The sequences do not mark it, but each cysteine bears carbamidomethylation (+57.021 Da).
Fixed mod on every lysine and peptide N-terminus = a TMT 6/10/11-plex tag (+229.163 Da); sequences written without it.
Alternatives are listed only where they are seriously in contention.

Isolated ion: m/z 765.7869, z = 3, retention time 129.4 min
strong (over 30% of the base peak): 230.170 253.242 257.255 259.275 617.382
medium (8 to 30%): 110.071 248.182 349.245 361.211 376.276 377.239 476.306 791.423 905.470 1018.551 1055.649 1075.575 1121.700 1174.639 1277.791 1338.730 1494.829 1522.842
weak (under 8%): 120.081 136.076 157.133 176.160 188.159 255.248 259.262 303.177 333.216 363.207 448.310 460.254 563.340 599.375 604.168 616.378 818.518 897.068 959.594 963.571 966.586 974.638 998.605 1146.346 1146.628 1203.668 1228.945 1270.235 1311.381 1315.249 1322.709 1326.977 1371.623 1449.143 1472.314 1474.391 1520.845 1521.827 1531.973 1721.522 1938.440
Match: FVSGGGGNLGVFKPGSK 99%
Error: +1.5 ppm | Matched intensity: 42% | From protein: Uncharacterized protein (MGAL_10B064854, A0A8B6CSW2) | Protein positions: 226-242
Explained peaks: y1 at 376.276; y4 at 617.382; y5 at 974.638; y6 at 1121.700; y8 at 1277.791; b1 at 377.239; b2 at 476.306; b3 at 563.340; b7 at 791.423; b8 at 905.470; b9 at 1018.551; b10 at 1075.575; b11 at 1174.639; y4-H2O at 599.375; a1 at 349.245; a2 at 448.310; imm F at 120.081; intact tag at 230.170

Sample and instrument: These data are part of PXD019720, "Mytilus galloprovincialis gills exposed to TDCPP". Derived from Mytilus galloprovincialis. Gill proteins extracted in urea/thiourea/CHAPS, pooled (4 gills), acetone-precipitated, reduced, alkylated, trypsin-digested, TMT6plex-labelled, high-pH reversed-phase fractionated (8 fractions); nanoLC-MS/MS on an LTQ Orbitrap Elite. Sample details: run type: fraction series; material: gills; mixed conditions: control, solvent control (acetone) and TDCPP 10 µg/L at 7 and 28 days; extract: high pH reversed-phase peptide fraction; fraction: fraction 8. The sample was digested using trypsin. The mass spectrometer was LTQ Orbitrap Elite.